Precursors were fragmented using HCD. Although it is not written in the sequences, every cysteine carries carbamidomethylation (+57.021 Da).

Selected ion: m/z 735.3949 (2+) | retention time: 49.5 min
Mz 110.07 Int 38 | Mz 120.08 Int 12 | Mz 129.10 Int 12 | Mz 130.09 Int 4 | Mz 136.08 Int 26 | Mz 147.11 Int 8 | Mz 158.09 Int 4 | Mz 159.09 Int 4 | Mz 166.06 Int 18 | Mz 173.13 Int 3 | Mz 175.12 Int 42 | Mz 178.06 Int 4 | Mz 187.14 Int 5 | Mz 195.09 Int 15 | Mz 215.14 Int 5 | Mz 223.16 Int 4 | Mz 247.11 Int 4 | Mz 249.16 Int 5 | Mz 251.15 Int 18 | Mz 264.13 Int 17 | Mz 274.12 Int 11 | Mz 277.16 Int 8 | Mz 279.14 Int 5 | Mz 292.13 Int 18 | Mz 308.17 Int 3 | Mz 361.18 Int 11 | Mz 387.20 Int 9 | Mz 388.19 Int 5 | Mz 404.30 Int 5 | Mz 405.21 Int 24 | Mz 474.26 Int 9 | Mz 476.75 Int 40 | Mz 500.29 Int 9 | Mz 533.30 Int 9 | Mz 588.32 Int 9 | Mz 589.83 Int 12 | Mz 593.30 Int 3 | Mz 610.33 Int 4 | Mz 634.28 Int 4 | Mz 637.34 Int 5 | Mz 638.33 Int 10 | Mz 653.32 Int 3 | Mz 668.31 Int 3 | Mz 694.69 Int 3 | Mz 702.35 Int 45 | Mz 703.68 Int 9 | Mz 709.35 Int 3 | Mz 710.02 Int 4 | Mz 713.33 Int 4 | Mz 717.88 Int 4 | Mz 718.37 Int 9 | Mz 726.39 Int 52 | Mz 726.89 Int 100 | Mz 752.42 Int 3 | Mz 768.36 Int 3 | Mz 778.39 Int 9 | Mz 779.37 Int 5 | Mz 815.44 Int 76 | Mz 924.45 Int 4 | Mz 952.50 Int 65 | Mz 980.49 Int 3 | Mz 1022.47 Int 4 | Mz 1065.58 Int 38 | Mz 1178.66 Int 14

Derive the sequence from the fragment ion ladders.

The neutral mass calculated from the precursor m/z 735.3949 and charge 2+ is 1468.775 Da.

y ladder from the C-terminus, baseline water + proton = 19.018:
y1 175.12: +156.10 = R
y(n) 361.18: +186.06 = perhaps W, or A + D, or E + G (order unknown)
y(n) 474.26: +113.08 = L/I
y(n) 588.32: +114.06 = N
y(n) 702.35: +114.03 = N
y(n) 815.44: +113.09 = L/I
y(n) 952.50: +137.06 = H
y(n) 1065.58: +113.08 = L/I
y(n) 1178.66: +113.08 = L/I
Gap from the last y ion to MH+: 291.12 = perhaps Q + Y (order unknown)

Take a proton (1.007) as the start and read the b series from the N-terminus:
b2 292.13: +291.12 = perhaps Q + Y (order unknown)
b3 405.21: +113.08 = L/I

These singly charged ions give only part of the sequence: {291.12}LLHLNNL{186.06}R. Leu and Ile weigh the same, so both are written L.

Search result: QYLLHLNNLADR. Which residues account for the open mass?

QY weighs 291.122, for the gap of 291.12.
AD weighs 186.064, for the gap of 186.06.
The whole peptide comes to 1468.779 Da, against 1468.775 measured.

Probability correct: 0.99
Explained peaks:
| m/z | ion |
|---|---|
| 175.12 | y(1) |
| 361.18 | y(3) |
| 474.26 | y(4) |
| 588.32 | y(5) |
| 702.35 | y(6) |
| 815.44 | y(7) |
| 952.50 | y(8) |
| 476.75 | y(8) 2+ |
| 1065.58 | y(9) |
| 533.30 | y(9) 2+ |
| 1178.66 | y(10) |
| 589.83 | y(10) 2+ |
| 292.13 | b(2) |
| 405.21 | b(3) |
| 158.09 | y(1)-NH3 |
| 274.12 | b(2)-H2O |
| 387.20 | b(3)-H2O |
| 388.19 | b(3)-NH3 |
| 500.29 | b(4)-H2O |
| 637.34 | b(5)-H2O |
| 638.33 | b(5)-NH3 |
| 264.13 | a(2) |
| 726.39 | precursor-H2O 2+ |
| 726.89 | precursor-NH3 2+ |
| 223.16 | int LH-CO |
| 249.16 | int YL-CO |
| 251.15 | int LH |
| 277.16 | int YL |
| 110.07 | imm H |
| 136.08 | imm Y |